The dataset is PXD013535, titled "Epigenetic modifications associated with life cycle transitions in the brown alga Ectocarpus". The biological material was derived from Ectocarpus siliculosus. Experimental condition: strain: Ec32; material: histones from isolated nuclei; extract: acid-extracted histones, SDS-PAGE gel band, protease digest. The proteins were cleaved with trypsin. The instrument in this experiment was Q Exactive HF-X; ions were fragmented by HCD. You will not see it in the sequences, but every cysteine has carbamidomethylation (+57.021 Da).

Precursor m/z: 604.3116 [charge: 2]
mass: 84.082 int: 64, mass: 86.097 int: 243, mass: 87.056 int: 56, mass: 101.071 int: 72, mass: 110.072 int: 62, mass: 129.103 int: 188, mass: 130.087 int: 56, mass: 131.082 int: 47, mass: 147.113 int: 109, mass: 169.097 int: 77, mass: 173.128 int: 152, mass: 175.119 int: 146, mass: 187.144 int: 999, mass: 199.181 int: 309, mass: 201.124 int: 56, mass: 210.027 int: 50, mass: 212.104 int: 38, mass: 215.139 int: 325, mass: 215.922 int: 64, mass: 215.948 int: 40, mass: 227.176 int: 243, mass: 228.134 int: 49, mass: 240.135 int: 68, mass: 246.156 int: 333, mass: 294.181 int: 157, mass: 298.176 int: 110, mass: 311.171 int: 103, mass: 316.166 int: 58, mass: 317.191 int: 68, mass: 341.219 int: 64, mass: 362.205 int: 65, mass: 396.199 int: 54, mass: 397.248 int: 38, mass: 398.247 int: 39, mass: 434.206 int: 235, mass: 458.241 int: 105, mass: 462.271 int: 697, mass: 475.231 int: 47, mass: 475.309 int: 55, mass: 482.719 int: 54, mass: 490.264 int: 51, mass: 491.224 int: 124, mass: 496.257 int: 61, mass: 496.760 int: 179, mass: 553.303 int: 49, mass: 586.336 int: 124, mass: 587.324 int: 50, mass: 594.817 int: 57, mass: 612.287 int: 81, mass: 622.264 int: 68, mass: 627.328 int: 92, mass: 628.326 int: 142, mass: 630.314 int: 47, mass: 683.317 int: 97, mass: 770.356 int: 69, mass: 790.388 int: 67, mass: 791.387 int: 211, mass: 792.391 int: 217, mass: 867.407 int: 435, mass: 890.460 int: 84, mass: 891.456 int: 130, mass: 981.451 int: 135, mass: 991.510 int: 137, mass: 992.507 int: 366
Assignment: LLNPSAHNDAR
Probability: 99%
Mods: none
Formula: C50H82N18O17
Precursor mass error: -1.6 ppm
Backbone bonds with an ion: 8 of 10
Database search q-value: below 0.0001
Order not shown by the fragments: N8-D9
Fragment ions: 175.119 -> y1; 246.156 -> y2; 475.231 -> y4; 612.287 -> y5; 683.317 -> y6; 770.356 -> y7; 867.407 -> y8; 434.206 -> y8^2+; 981.451 -> y9; 491.224 -> y9^2+; 227.176 -> b2; 341.219 -> b3; 482.719 -> y9-NH3^2+; 199.181 -> a2; 86.097 -> immonium L/I; 87.056 -> immonium N; 110.072 -> immonium H